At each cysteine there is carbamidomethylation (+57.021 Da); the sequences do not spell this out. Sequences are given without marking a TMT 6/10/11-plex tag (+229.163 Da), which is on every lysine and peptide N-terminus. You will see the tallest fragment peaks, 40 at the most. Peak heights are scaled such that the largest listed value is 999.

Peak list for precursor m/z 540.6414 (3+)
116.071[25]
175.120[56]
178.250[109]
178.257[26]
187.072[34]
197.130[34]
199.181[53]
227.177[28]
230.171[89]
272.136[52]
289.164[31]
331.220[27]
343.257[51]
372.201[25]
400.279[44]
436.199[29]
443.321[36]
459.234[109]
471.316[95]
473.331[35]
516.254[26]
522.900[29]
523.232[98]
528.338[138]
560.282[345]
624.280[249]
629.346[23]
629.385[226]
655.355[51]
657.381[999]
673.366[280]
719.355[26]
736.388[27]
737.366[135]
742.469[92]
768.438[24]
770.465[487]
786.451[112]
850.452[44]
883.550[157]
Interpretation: LGAGEILLTSM(+15.99)NR
Confidence: 0.99
Modifications: oxidation on M11; Chemical formula: C66[13C]4H123N18[15N]O22S; Monoisotopic mass: 1618.8915 Da; Intensity explained: 90%; Bond coverage: 12 of 12; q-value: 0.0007; Source protein: Imidazole glycerol phosphate synthase subunit HisF (hisF, B8FP24); Residues: 164-176; Species: Desulfitobacterium hafniense; Order not fixed by the main ion series: none
Assignments:
ion	m/z
b5	657.381
b6	770.465
y5-64	560.282
y6-64	673.366
y5	624.280
a5	629.385
b7	883.550
b4	528.338
y6	737.366
y7-64	786.451
y4-64	459.234
y4	523.232
b3	471.316
a6	742.469
intact tag	230.171
y1	175.120
internal-IL-28	199.181
y2-17	272.136
b1	343.257
y7	850.452
b2	400.279
a3	443.321
internal-GE	187.072
y2	289.164
y3	436.199
internal-IL	227.177
y6-18	719.355
y3-64	372.201

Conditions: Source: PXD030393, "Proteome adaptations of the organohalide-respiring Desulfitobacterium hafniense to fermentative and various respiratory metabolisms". Sample: Desulfitobacterium hafniense DCB-2. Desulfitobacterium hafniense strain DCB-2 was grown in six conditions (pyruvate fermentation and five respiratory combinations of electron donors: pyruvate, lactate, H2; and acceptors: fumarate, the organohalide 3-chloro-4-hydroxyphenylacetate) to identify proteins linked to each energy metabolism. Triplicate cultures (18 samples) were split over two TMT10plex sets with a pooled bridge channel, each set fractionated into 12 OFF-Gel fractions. Recorded for this sample: strain: DCB-2; material: cells; extract: OFF-Gel peptide fraction; fraction: 08. The digestion used trypsin. The mass spectrometer used was Orbitrap Fusion Lumos, with HCD as the fragmentation method.